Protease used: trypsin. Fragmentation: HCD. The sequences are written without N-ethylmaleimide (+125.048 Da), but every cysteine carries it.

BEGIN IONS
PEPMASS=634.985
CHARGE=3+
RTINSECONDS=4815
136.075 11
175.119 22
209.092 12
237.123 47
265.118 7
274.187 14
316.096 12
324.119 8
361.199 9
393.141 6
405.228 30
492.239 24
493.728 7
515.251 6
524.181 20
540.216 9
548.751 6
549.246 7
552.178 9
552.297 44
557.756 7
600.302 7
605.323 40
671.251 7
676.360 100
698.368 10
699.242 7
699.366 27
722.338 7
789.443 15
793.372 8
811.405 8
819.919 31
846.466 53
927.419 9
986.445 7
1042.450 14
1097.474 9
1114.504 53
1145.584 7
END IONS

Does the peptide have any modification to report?
None to report.

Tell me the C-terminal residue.
That is arginine (R).

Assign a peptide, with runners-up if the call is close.
TYGWHLNNAGIALMWR
Est. probability: 99%
Alternatives: none in contention

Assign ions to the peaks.
136.075: Y immonium, 175.119: y1, 237.123: a2, 265.118: b2, 361.199: y2, 492.239: y3, 493.728: b8^2, 548.751: b10-18^2, 549.246: b10-17^2, 557.756: b10^2, 605.323: y4, 676.360: y5, 698.368: y12^2, 789.443: y6, 811.405: y14-17^2, 819.919: y14^2, 846.466: y7, 986.445: b8, 1097.474: b10-17, 1114.504: b10, 1145.584: y10

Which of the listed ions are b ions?
b2, b8 and b10.

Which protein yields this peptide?
6-phosphogluconate dehydrogenase, decarboxylating (AAT19DRAFT_15167, A0A2T0A6H7, Rhodotorula toruloides), residues 349 to 364 (other genes whose proteins hold it: 3).

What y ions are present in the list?
y1, y2, y3, y4, y5, y6, y7, y10, y12 and y14.